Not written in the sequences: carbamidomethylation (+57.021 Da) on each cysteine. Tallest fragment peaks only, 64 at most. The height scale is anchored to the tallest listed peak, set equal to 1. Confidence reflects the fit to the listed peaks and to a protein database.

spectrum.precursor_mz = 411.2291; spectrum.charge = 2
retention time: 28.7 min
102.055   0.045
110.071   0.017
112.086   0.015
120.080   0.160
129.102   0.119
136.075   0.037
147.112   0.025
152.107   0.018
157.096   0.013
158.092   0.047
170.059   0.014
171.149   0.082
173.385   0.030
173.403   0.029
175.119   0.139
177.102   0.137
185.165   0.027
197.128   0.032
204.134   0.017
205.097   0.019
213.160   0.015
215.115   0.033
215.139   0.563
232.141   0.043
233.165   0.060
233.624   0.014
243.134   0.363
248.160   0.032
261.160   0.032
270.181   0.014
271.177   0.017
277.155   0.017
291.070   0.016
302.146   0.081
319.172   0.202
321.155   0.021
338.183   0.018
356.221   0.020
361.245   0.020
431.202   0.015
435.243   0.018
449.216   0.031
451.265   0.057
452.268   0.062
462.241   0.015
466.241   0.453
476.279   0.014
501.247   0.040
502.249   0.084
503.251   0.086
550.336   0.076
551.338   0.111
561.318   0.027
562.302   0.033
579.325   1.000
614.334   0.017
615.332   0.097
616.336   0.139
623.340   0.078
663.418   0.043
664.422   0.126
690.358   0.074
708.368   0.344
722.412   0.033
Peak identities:
y_1 +R 175.119
y_2 +G 232.141
y_3 +S 319.172
y_4 +F 466.241
y_4++ 233.624
y_5 +L 579.325
y_6 +E 708.368
b_2 +LE 243.134
b_3 +L 356.221
y_1-NH3 158.092
y_2-NH3 215.115
y_3-NH3 302.146
y_4-NH3 449.216
y_5-H2O 561.318
y_5-NH3 562.302
y_6-H2O 690.358
a_2 215.139
internal LF-CO 233.165
internal LF 261.160
E immonium 102.055
R-NH3 immonium 112.086
F immonium 120.080
Top candidate: LELFSGR, almost certain, 99%
Mass error: -0.8 ppm
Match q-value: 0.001

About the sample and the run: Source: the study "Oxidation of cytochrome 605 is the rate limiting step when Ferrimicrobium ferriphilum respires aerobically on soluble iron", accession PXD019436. Sample species: Ferrimicrobium acidiphilum DSM 19497. Experimental condition: run type: fraction series; strain: DSM 19497; material: cells; fraction: basic reverse phase fraction 11. Protein cleavage by trypsin. Instrument: Orbitrap Fusion; fragmentation: HCD.